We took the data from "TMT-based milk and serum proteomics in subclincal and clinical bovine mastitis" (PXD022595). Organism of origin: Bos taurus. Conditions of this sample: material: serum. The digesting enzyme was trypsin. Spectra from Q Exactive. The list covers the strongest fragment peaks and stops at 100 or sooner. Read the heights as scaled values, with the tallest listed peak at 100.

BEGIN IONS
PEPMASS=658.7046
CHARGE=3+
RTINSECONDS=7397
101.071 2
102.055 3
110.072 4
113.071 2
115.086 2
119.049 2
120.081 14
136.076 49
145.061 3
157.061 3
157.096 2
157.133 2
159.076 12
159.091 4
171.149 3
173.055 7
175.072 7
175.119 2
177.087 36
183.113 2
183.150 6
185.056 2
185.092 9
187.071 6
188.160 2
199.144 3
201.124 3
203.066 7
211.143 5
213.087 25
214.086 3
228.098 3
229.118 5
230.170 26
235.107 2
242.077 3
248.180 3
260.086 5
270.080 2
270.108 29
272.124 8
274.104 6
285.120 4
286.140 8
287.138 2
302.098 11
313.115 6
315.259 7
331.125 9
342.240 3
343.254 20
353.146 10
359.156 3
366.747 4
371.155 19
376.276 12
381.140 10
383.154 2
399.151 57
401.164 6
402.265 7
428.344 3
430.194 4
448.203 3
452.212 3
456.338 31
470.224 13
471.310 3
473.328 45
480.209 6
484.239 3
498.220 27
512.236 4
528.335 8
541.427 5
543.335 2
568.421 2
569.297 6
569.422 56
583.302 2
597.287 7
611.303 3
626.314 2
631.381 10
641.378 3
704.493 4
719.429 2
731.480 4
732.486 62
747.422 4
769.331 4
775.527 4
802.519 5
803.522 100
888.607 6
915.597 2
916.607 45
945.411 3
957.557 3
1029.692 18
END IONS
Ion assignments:
y2: 177.087
y5: 448.203
y10: 945.411
b1: 343.254
b2: 456.338
b3: 569.422
b4: 732.486
b5: 803.522
b6: 916.607
b7: 1029.692
y2-H2O: 159.076
y3-H2O: 274.104
y4-H2O: 331.125
y5-H2O: 430.194
a1: 315.259
a2: 428.344
a3: 541.427
a4: 704.493
a5: 775.527
a6: 888.607
internal DG-CO: 145.061
internal VG: 157.096
internal VV-CO: 171.149
internal DG: 173.055
internal DS-CO: 175.072
internal LP-CO: 183.150
internal DS-H2O: 185.056
internal PD-CO: 185.092
internal GE: 187.071
internal VV: 199.144
internal EV-CO: 201.124
internal DS: 203.066
internal LP: 211.143
internal PD: 213.087
internal EV: 229.118
internal YA: 235.107
internal GDS-H2O: 242.077
internal GDS: 260.086
internal PDG: 270.108
internal VGD: 272.124
internal GEV: 286.140
internal DGE: 302.098
internal VGDS: 359.156
internal PDGE: 399.151
internal DGEV: 401.164
internal PDGEV: 498.220
internal PDGEVV: 597.287
Imm-E: 102.055
Imm-Y: 136.076
tag ion: 230.170
Peptide candidates:
  (+229.16)-LLIYAILPDGEVVGDSA (prob. 0.99)
PTMs: a TMT 6/10/11-plex tag on the N-terminus
Molecular formula: C88[13C]4H149N18[15N]O28
Explained intensity: 74%
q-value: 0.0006
Precursor neutral mass: 1973.092 Da